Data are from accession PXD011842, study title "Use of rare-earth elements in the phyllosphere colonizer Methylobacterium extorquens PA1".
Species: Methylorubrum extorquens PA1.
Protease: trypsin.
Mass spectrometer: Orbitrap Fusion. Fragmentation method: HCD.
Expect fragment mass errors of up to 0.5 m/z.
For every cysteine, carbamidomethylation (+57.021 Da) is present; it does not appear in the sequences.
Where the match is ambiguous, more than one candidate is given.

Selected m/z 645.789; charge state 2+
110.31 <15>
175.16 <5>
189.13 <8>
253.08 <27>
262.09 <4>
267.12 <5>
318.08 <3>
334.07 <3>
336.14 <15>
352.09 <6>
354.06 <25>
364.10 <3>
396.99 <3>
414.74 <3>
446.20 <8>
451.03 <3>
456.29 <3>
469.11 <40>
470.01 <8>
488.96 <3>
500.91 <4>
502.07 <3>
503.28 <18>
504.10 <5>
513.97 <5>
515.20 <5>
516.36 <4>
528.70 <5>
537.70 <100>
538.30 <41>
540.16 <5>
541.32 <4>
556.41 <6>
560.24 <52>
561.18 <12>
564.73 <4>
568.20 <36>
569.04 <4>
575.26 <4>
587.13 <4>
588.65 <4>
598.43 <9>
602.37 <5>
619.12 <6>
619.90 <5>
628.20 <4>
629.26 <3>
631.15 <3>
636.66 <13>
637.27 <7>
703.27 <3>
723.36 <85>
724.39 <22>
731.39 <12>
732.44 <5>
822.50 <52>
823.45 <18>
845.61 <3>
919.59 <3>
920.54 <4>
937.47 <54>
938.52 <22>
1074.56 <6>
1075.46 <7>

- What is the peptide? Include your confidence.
  SEHDVYGGPSSR
Assignment confidence: confident, 99%

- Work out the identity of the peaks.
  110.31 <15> [?]
175.16 <5> [y1]
189.13 <8> [a2]
253.08 <27> [?]
262.09 <4> [y2]
267.12 <5> [?]
318.08 <3> [?]
334.07 <3> [?]
336.14 <15> [b3-H2O]
352.09 <6> [?]
354.06 <25> [b3]
364.10 <3> [?]
396.99 <3> [?]
414.74 <3> [?]
446.20 <8> [y4]
451.03 <3> [?]
456.29 <3> [?]
469.11 <40> [b4]
470.01 <8> [b4 isotope]
488.96 <3> [?]
500.91 <4> [?]
502.07 <3> [?]
503.28 <18> [y5]
504.10 <5> [y5 isotope]
513.97 <5> [?]
515.20 <5> [?]
516.36 <4> [?]
528.70 <5> [?]
537.70 <100> [y10++]
538.30 <41> [?]
540.16 <5> [a5]
541.32 <4> [?]
556.41 <6> [?]
560.24 <52> [y6]
561.18 <12> [y6 isotope]
564.73 <4> [?]
568.20 <36> [b5]
569.04 <4> [b5 isotope]
575.26 <4> [?]
587.13 <4> [?]
588.65 <4> [?]
598.43 <9> [?]
602.37 <5> [y11++]
619.12 <6> [?]
619.90 <5> [?]
628.20 <4> [?]
629.26 <3> [?]
631.15 <3> [?]
636.66 <13> [precursor-H2O++]
637.27 <7> [?]
703.27 <3> [a6]
723.36 <85> [y7]
724.39 <22> [y7 isotope]
731.39 <12> [b6]
732.44 <5> [b6 isotope]
822.50 <52> [y8]
823.45 <18> [y8 isotope]
845.61 <3> [?]
919.59 <3> [?]
920.54 <4> [?]
937.47 <54> [y9]
938.52 <22> [y9 isotope]
1074.56 <6> [y10]
1075.46 <7> [?]

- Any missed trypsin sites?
  None present.

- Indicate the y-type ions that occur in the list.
  y1, y2, y4, y5, y6, y7, y8, y9, y10 and y11.

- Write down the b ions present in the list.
  b3, b4, b5 and b6.

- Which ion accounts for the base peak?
  m/z 537.70 is y10++: the last 10 residues (HDVYGGPSSR), charge 2+.